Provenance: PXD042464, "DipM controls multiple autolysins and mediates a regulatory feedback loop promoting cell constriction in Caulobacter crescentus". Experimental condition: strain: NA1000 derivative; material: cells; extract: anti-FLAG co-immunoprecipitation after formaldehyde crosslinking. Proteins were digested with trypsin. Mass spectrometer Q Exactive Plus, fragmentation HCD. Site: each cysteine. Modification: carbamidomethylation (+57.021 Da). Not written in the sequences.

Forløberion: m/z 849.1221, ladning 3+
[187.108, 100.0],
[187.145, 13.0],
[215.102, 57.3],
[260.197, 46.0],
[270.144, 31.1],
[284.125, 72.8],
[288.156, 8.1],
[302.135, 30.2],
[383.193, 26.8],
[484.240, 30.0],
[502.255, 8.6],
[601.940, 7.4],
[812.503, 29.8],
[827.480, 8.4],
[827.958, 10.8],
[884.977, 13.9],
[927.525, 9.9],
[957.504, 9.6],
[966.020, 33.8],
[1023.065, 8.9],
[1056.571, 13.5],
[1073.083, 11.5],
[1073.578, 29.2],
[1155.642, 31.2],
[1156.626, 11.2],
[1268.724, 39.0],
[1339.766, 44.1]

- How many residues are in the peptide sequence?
  23 residues in total.

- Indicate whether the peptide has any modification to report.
  No, none to report.

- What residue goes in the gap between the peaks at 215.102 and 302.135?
  A residue mass of 87.032, that of serine (S), matches the observed gap of 87.033.

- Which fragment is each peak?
  a2: 187.108
b2: 215.102
y2: 260.197
internal-SVT-H2O: 270.144
b3-H2O: 284.125
internal-SVT: 288.156
b3: 302.135
b4-H2O: 383.193
b5-H2O: 484.240
b5: 502.255
y7: 812.503
y8: 927.525
y17-NH3 2+: 957.504
y17 2+: 966.020
y9: 1056.571
y19 2+: 1073.083
y10: 1155.642
y11: 1268.724
y12: 1339.766

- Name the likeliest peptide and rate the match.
  DVSVTIYNSNLALVEDARPLDLK
Estimated confidence: 0.99
Other possibilities: none in contention